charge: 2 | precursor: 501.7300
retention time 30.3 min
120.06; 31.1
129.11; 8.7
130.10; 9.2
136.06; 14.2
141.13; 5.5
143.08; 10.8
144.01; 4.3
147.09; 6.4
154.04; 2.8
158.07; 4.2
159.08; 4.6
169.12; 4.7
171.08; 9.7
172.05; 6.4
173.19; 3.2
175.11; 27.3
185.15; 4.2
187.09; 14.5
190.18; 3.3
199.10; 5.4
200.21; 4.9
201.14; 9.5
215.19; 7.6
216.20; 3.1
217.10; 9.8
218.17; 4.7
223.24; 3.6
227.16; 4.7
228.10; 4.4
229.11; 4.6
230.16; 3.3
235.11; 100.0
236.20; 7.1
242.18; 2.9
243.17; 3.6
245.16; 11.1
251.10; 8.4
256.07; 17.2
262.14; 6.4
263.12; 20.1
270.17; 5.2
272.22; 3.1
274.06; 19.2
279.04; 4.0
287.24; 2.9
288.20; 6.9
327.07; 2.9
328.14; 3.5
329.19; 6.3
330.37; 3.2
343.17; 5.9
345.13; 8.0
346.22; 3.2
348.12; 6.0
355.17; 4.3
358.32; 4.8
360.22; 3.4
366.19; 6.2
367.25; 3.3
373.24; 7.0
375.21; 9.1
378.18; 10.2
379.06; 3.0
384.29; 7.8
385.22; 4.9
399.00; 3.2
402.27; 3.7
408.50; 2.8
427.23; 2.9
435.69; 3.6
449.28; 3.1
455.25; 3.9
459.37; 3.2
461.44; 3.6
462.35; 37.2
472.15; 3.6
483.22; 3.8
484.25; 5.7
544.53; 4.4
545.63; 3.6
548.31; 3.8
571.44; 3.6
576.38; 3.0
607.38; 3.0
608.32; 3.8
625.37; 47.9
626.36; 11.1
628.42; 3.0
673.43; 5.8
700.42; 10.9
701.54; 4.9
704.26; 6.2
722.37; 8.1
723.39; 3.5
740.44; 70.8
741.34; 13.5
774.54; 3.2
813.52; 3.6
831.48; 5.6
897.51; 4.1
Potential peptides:
- DFDYSLSR [near certain]
PTMs: none; Molecular formula: C44H63N11O16; Precursor mass error: +0.0 ppm; Bonds covered: 6 of 7; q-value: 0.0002; From protein: Metalloprotease PmbA homolog (pmbA, P57191); Protein positions: 200-207; Residues whose order the peaks leave open: D1-F2
Fragment annotation: imm F = 120.06, imm Y = 136.06, y1-NH3 = 158.07, y1 = 175.11, a2 = 235.11, b2-H2O or y2-NH3 = 245.16, y2 = 262.14, b2 = 263.12, b3-H2O = 360.22, y3 = 375.21, b3 = 378.18, b3 isotope = 379.06, y4 = 462.35, y5-H2O = 607.38, y5-NH3 = 608.32, y5 = 625.37, y5 isotope = 626.36, y6-H2O = 722.37, y6 = 740.44

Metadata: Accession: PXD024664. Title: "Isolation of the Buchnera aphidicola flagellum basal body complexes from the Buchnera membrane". Sample from Buchnera aphidicola str. APS (Acyrthosiphon pisum). Digestion: trypsin. Note that the instrument was Orbitrap Fusion. Expect fragment mass errors of up to 0.5 m/z.